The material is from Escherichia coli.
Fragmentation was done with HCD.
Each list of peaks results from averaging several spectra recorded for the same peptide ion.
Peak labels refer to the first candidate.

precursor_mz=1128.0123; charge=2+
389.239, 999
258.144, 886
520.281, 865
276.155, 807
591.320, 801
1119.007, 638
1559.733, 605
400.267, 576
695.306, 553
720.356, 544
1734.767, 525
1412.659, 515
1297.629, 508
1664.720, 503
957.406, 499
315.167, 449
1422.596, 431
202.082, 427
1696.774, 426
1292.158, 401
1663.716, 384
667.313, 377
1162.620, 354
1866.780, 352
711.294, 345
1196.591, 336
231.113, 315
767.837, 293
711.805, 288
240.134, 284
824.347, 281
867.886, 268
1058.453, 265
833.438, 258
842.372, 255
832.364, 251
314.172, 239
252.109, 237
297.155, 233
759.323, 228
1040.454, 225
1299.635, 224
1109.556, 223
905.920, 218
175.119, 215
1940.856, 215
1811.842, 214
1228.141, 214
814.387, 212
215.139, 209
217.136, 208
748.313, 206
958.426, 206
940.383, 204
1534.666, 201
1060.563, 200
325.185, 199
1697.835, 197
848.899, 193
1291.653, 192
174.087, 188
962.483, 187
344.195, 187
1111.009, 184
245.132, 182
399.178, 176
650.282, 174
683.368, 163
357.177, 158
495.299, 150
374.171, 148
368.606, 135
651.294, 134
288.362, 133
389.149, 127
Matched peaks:
174.087	a2
202.082	b2
217.136	int(ML-CO)
245.132	int(ML)
258.144	y2-H2O
276.155	y2
297.155	b3-H2O
314.172	int(LEA)
315.167	b3
374.171	int(MLE)
389.239	y3
520.281	y4
591.320	y5
711.805	b12²⁺
720.356	y6
759.323	b13-H2O²⁺
824.347	b14-NH3²⁺
833.438	y7
848.899	y14²⁺
940.383	b8-H2O
962.483	y8
1109.556	y9
1119.007	prec-H2O²⁺
1196.591	y10
1297.629	y11
1412.659	y12
1422.596	b12
1559.733	y13
1664.720	b14
1696.774	y14
1811.842	y15
1866.780	b16
1940.856	y16
ID: NSIEN[+0.9840]HFDTSFELEAMLEK, 99%
Modifications: deamidation on N5
Elemental formula: C98H147N23O36S
Calculated monoisotopic mass: 2254.0100 Da
Share of listed intensity explained: 56%
Bonds covered: 16 of 18
Protein: UTP--glucose-1-phosphate uridylyltransferase (galU, P0AEP3)
Protein's organism: Escherichia coli
Stretches of unproven order: N1-S2, E18-K19